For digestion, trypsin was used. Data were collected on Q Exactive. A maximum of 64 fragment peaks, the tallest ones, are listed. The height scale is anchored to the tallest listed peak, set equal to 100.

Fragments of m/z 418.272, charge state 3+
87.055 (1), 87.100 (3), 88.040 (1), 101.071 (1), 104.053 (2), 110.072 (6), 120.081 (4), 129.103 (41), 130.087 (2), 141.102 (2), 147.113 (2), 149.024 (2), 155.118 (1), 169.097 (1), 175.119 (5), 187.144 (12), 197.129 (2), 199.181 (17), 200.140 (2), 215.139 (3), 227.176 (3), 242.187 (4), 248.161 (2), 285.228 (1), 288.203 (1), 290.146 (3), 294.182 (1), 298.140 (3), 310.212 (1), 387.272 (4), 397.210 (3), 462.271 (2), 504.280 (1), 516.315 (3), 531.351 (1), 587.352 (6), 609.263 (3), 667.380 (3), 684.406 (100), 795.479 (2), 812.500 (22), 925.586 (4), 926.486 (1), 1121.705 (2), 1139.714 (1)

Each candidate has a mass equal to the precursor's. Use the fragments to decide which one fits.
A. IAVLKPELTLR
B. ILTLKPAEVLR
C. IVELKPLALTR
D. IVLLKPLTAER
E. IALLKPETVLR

ILTLKPAEVLR, candidate B.

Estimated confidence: 99%
What each peak is: 141.102 = internal PA-CO, 169.097 = internal PA, 175.119 = y1, 187.144 = internal LT-CO, 197.129 = internal LT-H2O, 199.181 = a2, 215.139 = internal LT, 227.176 = b2, 242.187 = internal LK, 288.203 = y2, 294.182 = y5^2, 298.140 = internal PAE, 310.212 = b3-H2O, 387.272 = y3, 397.210 = internal PAEV, 516.315 = y4, 587.352 = y5, 667.380 = y6-NH3, 684.406 = y6, 795.479 = y7-NH3, 812.500 = y7, 925.586 = y8, 1121.705 = y10-H2O, 1139.714 = y10